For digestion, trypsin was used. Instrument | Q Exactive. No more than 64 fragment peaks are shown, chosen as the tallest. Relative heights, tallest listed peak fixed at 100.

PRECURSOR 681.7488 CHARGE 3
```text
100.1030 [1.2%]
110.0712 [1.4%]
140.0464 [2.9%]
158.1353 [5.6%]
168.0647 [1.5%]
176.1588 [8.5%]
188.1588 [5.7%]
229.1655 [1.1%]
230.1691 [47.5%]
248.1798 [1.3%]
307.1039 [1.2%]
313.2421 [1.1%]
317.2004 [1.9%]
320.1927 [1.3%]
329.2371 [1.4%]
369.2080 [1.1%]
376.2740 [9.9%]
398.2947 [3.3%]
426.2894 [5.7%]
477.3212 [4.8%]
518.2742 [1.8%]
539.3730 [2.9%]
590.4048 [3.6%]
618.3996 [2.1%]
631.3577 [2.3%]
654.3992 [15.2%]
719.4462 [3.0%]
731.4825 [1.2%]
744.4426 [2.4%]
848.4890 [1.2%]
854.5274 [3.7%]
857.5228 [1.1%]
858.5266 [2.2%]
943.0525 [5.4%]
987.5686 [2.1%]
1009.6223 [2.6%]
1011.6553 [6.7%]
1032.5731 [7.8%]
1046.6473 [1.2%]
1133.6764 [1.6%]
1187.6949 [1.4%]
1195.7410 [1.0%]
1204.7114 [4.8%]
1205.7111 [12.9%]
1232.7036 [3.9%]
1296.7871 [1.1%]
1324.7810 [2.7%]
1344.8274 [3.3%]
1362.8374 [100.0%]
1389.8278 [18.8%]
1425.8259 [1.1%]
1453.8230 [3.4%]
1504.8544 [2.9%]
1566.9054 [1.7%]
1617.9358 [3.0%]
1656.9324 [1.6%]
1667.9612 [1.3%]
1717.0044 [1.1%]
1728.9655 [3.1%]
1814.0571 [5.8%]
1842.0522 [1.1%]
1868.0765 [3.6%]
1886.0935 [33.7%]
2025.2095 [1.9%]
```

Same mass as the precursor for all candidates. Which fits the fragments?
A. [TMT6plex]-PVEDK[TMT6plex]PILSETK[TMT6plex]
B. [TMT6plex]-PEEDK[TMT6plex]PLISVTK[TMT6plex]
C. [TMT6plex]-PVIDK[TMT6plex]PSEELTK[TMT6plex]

Option: C; peptide: [TMT6plex]-PVIDK[TMT6plex]PSEELTK[TMT6plex]. Per candidate, the matched b and y ions number 8 for A, 5 for B and 19 for C.

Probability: 0.99
Ions assigned: tag ion = 230.1691, y1 = 376.2740, a2 = 398.2947, b2 = 426.2894, y2 = 477.3212, b3 = 539.3730, y3 = 590.4048, b4 = 654.3992, y4 = 719.4462, y5 = 848.4890, b5 = 1011.6553, y7 = 1032.5731, b7 = 1195.7410, a8 = 1296.7871, b8 = 1324.7810, y8 = 1389.8278, a9 = 1425.8259, b9 = 1453.8230, y9 = 1504.8544, b10 = 1566.9054, y10 = 1617.9358, b11 = 1667.9612, y11 = 1717.0044